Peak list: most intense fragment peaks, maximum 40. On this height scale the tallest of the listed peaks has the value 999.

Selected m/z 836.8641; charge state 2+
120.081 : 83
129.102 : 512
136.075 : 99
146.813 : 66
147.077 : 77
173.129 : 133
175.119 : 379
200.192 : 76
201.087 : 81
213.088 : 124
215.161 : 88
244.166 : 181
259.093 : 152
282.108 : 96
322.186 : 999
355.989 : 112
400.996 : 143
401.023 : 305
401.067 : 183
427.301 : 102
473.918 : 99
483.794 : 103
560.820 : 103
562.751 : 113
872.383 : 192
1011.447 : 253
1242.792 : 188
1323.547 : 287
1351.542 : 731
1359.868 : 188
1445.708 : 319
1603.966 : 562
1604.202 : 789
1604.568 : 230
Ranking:
- AEEEWREYEEFR	0.90
Chemical formula: C74H101N19O26; Monoisotopic mass: 1671.7165 Da; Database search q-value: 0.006; Observed mass: 1671.714 Da
Explained peaks:
175.119 → y1
322.186 → y2
872.383 → y6
201.087 → b2
1351.542 → b10
1011.447 → y7-NH3
1323.547 → a10
120.081 → immonium F
136.075 → immonium Y

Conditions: Source species: Schistosoma mansoni. Enzyme used for proteolysis: trypsin. Note that the instrument was Q Exactive HF.